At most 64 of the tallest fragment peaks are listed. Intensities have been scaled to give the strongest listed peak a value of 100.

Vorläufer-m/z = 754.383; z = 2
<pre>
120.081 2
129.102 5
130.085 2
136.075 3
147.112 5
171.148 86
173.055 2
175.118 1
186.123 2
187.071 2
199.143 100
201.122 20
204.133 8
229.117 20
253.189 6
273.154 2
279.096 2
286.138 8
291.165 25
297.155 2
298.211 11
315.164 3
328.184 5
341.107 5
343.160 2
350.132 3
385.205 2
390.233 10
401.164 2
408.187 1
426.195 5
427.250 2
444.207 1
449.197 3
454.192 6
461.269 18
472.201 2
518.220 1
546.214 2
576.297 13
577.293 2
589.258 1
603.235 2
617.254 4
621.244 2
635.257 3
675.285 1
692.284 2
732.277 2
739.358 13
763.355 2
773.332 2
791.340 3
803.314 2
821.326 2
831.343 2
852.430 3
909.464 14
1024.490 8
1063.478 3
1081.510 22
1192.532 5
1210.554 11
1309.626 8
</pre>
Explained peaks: 129.102 is y1-H2O; 130.085 is y1-NH3; 136.075 is imm. Y; 147.112 is y1; 171.148 is a2; 173.055 is internal GN(deam); 186.123 is y2-H2O; 187.071 is internal EG; 199.143 is b2; 201.122 is internal VE-CO; 204.133 is y2; 229.117 is internal VE; 273.154 is y3-H2O; 279.096 is internal YD; 286.138 is internal VEG; 291.165 is y3; 298.211 is b3; 315.164 is internal AVSG; 328.184 is internal VVE; 343.160 is internal GN(deam)GL; 350.132 is internal YDA; 385.205 is internal VVEG; 390.233 is y4; 401.164 is internal VEGN(deam); 427.250 is b4; 449.197 is internal N(deam)GLY; 461.269 is y5; 576.297 is y6; 739.358 is y7; 909.464 is y9; 1024.490 is y10; 1081.510 is y11; 1192.532 is y12-H2O; 1210.554 is y12; 1309.626 is y13
Possible identities:
  VVVEGN(deam)GLYDAVSGK - 0.99
Modified residues: deamidation on N6 | Chemical formula: C66H106N16O24 | Calculated monoisotopic mass: 1506.7566 Da | Backbone bonds with an ion: 12 of 14 | Taxon: Nitrospira moscoviensis | Precursor neutral mass: 1506.751 Da

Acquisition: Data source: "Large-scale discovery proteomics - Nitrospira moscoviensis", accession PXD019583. Organism: Nitrospira moscoviensis. Recorded for this sample: run type: fraction series; strain: M-1; genome: NZ_CP011801.1; material: cells; medium: NOB mineral salts medium with nitrite; setting: membrane bioreactor, steady state; extract: soluble protein fraction, high pH reversed-phase fractionated; fraction: high pH fraction 3. Enzyme: trypsin. Run on Q Exactive.